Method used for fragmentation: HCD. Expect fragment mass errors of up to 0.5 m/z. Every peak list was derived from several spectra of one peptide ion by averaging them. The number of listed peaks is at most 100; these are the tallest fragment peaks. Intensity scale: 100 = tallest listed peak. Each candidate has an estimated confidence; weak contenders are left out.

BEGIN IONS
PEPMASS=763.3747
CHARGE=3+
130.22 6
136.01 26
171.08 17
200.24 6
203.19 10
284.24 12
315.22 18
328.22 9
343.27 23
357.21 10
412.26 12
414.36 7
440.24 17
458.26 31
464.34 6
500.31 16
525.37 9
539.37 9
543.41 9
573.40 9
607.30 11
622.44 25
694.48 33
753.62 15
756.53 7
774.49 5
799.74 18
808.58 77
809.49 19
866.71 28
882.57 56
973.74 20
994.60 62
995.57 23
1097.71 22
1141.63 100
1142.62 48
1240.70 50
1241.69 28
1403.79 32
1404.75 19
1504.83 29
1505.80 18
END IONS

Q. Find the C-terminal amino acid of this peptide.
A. R, that is, arginine.

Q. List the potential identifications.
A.
- DGGLDVVQTYVFWNGHEPVR (prob. 0.99)

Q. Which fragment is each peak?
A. 1141.63 [y9], 808.58 [y7], 994.60 [y8], 1240.70 [y10], 1142.62 [y9 isotope], 694.48 [y6], 1403.79 [y11], 458.26 [b5], 1504.83 [y12], 866.71 [y14^2], 1241.69 [y10 isotope], 995.57 [y8 isotope], 343.27 [b4], 973.74 [y16^2], 809.49 [y7 isotope], 1404.75 [y11 isotope], 1505.80 [y12 isotope], 315.22 [a4], 440.24 [b5-18], 500.31 [y4], 539.37 [b6-18], 756.53 [a8], 414.36 [y10^3]

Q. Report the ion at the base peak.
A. The peak at m/z 1141.63 comes from y9, that is, the last 9 residues (FWNGHEPVR), charge 1+.

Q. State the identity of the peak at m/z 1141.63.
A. That peak, m/z 1141.63, is y9: the last 9 residues (FWNGHEPVR), charge 1+.